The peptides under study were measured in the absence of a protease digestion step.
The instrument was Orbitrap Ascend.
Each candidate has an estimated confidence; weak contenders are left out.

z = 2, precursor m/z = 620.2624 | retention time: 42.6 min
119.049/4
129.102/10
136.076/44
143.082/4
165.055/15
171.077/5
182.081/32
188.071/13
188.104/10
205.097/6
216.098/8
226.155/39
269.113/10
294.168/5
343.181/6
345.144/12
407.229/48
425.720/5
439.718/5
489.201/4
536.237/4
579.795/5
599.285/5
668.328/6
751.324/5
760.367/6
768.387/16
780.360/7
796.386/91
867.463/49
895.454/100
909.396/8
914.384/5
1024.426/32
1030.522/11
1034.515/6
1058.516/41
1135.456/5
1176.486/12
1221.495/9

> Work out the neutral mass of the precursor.
(m/z − 1.00728) × 2 = 1238.510 Da.

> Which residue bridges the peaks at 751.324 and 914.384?
The gap comes to 163.060. The residue that fits is tyrosine (Y), residue mass 163.063.

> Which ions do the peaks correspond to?
136.076 -> Imm-Y | 182.081 -> y1 | 188.104 -> a2 | 216.098 -> b2 | 269.113 -> y2 | 489.201 -> y4 | 536.237 -> int. DEKY | 751.324 -> b6 | 780.360 -> y6 | 909.396 -> y7 | 914.384 -> b7 | 1024.426 -> y8

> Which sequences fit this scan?
NTDEKYYGSY
How sure: 99%
Likely interfering peptide: HRYPNQVYY [z=2] - 294.168 -> b2 | 345.144 -> y2 | 668.328 -> b5 | 796.386 -> b6 | 895.454 -> b7 | 1058.516 -> b8